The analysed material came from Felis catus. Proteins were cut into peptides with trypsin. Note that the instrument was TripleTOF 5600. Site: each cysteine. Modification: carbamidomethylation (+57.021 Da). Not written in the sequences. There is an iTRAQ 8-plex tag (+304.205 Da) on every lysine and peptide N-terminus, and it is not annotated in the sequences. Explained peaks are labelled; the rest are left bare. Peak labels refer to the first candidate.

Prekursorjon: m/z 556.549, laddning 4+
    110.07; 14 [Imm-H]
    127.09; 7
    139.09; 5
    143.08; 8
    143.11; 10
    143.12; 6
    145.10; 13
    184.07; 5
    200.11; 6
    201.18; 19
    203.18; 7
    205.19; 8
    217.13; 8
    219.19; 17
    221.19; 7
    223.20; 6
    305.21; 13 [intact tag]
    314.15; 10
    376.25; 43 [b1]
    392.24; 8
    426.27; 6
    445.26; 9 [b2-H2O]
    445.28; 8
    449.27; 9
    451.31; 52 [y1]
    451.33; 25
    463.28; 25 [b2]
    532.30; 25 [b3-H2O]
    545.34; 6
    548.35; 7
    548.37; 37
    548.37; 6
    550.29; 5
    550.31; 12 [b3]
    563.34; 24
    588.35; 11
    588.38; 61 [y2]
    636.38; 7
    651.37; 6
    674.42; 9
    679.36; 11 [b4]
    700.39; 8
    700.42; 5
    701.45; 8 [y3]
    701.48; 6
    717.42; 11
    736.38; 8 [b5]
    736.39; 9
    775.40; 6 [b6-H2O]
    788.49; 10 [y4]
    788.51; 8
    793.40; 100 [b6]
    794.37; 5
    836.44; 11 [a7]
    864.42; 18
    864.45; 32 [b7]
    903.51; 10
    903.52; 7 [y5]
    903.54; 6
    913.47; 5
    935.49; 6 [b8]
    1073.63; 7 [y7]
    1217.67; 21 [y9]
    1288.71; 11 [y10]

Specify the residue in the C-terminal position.
K (lysine).

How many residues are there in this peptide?
Its length is 18 residues.

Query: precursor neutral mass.
With 1.00728 as the proton mass, (m/z − 1.00728) × 4 = 2222.167 Da.

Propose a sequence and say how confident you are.
ASSEGGAAAGSGLDSLHK
Chance of being right: 99%
Next best: n/a

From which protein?
Actin-related protein 2/3 complex subunit (ARPC1B, A0ABI7WC40), residues 293 to 310.

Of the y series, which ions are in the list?
y1, y2, y3, y4, y5, y7, y9 and y10.

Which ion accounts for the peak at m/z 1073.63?
The peak at m/z 1073.63 belongs to y7, i.e. the last 7 residues (GLDSLHK), charge 1+.